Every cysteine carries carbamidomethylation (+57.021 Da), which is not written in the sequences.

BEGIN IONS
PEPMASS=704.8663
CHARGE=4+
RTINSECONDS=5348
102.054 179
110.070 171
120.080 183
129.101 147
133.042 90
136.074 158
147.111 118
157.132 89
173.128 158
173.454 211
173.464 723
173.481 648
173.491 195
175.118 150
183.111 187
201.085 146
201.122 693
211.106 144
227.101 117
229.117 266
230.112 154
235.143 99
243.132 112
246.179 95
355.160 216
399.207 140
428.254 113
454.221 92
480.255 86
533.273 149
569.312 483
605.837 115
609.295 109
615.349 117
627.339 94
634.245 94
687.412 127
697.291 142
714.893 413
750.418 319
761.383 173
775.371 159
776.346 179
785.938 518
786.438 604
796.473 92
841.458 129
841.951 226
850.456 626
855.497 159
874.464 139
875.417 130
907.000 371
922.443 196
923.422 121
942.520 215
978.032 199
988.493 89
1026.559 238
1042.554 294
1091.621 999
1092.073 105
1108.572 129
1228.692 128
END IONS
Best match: EVSGCTVEAALEAASLHPAQLLGISHR
Match probability: 99%
Competing matches: none in contention
Mods: only the fixed ones | Chemical formula: C120H198N36O40S | Bond coverage: 15 of 26 | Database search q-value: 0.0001 | From protein: N-acetylglucosamine-6-phosphate deacetylase (H4Q32_009709, A0ABQ8MTB3) | Neutral mass: 2815.436 Da
Peak assignments:
ion	m/z
a1	102.054
imm H	110.070
imm C(cam)	133.042
y1	175.118
internal EA	201.085
a2	201.122
b2-H2O	211.106
b2	229.117
internal AAS	230.112
internal LE	243.132
b4-H2O	355.160
y3	399.207
y5	569.312
y11-H2O++	605.837
b6	634.245
y13++	714.893
y14++	750.418
y15++	785.938
y15++ 13C	786.438
y16-H2O++	841.458
y16-NH3++	841.951
y16++	850.456
y17++	907.000
y18++	942.520
y19++	978.032
y20++	1042.554
y10	1091.621
y11	1228.692

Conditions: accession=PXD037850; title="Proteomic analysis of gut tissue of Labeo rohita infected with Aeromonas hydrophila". The sample is from Labeo rohita. The sample: material: intestine tissue; treatment: vehicle (PBS injection); time: 48 hours post infection. The peptides come from proteins digested with trypsin. These are HCD spectra acquired on Orbitrap Fusion.